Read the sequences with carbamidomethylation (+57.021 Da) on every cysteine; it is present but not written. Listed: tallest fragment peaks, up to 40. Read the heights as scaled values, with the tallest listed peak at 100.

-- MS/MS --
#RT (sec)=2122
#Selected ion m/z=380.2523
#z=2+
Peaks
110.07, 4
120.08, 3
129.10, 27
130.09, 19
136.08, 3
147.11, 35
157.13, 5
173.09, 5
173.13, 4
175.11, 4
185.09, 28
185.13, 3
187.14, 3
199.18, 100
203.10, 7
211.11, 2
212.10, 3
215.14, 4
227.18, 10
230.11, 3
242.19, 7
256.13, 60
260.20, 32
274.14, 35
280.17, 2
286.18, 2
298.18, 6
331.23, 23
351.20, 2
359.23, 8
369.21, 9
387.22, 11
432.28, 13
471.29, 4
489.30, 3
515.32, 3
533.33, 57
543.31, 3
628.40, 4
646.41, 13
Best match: LITTALK
Confidence: 0.70
Lower-ranked matches: ILTTALK [0.30]
Explained peaks (best match):
m/z 147.11: y1+
m/z 260.20: y2+
m/z 331.23: y3+
m/z 432.28: y4+
m/z 533.33: y5+
m/z 646.41: y6+
m/z 227.18: b2+
m/z 129.10: y1-H2O+
m/z 130.09: y1-NH3+
m/z 242.19: y2-H2O+
m/z 515.32: y5-H2O+
m/z 628.40: y6-H2O+
m/z 199.18: a2+
m/z 157.13: int. AL-CO
m/z 173.09: int. TA
m/z 175.11: int. TT-CO
m/z 185.09: int. TT-H2O
m/z 185.13: int. AL
m/z 187.14: int. IT-CO
m/z 203.10: int. TT
m/z 215.14: int. IT
m/z 256.13: int. TTA-H2O
m/z 274.14: int. TTA
m/z 286.18: int. TAL
m/z 387.22: int. ITTA

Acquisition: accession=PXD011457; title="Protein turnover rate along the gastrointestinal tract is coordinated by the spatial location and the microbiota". The specimen is from Mus musculus. Proteins were digested with trypsin. Fragmentation mode: HCD.